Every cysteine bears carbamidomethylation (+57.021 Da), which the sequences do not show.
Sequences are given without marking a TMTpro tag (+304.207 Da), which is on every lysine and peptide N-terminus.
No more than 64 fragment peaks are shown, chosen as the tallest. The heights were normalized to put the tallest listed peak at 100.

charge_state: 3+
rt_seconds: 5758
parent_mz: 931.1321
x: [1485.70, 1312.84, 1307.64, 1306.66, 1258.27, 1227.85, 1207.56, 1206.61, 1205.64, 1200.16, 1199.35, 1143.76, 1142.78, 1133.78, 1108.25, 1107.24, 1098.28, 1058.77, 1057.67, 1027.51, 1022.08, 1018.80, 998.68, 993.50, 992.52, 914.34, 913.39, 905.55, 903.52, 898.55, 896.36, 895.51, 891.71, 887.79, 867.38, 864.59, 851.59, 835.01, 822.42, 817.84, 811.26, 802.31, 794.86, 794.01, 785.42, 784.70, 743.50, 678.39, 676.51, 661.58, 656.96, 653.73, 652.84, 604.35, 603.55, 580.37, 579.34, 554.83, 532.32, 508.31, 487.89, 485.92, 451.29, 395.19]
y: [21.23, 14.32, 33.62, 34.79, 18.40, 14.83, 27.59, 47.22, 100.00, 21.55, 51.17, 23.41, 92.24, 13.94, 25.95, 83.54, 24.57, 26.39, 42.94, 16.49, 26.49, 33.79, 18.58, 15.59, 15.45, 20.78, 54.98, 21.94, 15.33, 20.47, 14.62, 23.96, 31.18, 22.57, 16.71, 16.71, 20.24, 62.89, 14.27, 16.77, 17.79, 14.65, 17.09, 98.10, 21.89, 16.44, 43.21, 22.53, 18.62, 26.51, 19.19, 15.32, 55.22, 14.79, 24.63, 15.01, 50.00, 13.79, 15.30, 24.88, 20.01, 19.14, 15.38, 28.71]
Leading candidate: GADLTTEADSGYTPMDLAVALGYR
ID confidence: 0.90
Mods: only the fixed ones | Elemental formula: C115[13C]7H192N28[15N]2O42S | Calculated monoisotopic mass: 2790.3707 Da | Error: +1.4 ppm | Share of listed intensity explained: 49% | Order not shown by the fragments: G1-E7, A8-Y12, M15-L17, Y23-R24
Assigned peaks:
395.19 y3
508.31 y4
554.83 y10 2+
579.34 y5
580.37 y5 isotope
603.55 y11 2+
678.39 y6
743.50 b12 2+
794.01 b13 2+
992.52 b7
1022.08 b17 2+
1057.67 b18 2+
1107.24 b19 2+
1133.78 b20-H2O 2+
1142.78 b20 2+
1199.35 b21 2+
1205.64 y11
1206.61 y11 isotope
1227.85 b22 2+
1306.66 y12
1307.64 y12 isotope
1485.70 b12

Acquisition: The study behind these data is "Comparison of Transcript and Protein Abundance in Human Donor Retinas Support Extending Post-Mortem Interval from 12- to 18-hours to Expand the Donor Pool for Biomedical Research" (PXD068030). The material is from Homo sapiens. Conditions of this sample: material: retina (macular punch inferior to fovea); mixed in multiplex: post-mortem interval 12 h and 18 h, 7 donors; fraction: high pH fraction 26% acetonitrile. The digest was prepared with trypsin. Acquired on Orbitrap Eclipse with CID. Fragment masses are of low resolution, good to about 0.5 m/z.